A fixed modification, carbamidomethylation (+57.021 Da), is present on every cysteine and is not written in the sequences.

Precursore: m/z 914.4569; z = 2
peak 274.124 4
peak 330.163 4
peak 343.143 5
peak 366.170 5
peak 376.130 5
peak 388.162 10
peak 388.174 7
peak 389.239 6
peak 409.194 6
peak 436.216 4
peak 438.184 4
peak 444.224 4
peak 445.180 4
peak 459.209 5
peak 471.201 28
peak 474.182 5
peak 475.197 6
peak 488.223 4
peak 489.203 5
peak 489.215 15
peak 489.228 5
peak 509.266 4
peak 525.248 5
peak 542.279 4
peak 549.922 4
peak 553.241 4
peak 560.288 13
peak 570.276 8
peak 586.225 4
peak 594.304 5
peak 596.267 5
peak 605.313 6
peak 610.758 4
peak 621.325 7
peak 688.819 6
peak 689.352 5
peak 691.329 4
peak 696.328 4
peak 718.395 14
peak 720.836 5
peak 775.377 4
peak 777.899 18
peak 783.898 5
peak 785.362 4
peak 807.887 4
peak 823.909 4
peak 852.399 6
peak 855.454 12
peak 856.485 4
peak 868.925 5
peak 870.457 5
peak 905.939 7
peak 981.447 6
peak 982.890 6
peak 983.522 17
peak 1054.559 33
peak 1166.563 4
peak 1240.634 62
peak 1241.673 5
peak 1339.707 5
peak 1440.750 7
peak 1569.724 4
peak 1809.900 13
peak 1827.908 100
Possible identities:
#1 CLNTVWAQHLSEELK (prob. 99%)
Error: +0.4 ppm
Bond coverage: 10 of 14
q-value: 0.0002
Neutral mass: 1826.899 Da
Order not fixed by the main ion series: C1-L2, S11-E12, E13-K15
Explained peaks: b2 274.124; b3 388.162; y3 389.239; internal-LSEE 459.209; b4-H2O 471.201; b4 489.215; b5-H2O 570.276; y5 605.313; y6 718.395; y13++ 777.899; y7 855.454; p-NH3++ 905.939; y8 983.522; y9 1054.559; y10 1240.634; y11 1339.707; y12 1440.750; p 1827.908

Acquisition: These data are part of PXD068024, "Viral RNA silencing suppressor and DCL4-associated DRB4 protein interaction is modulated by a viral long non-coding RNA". The sample analysed here came from Nicotiana benthamiana. The study searches for host protein partners of the beet necrotic yellow vein virus silencing suppressor p14 in Nicotiana benthamiana leaves. Partners were captured by anti-Flag immunoprecipitation of transiently expressed Flag-p14 (against untagged p14) and by TurboID proximity labelling of TurboID-EYFP-p14 (against TurboID-EYFP), three biological replicates per construct, followed by LC-MS/MS. Protease for the digest: trypsin.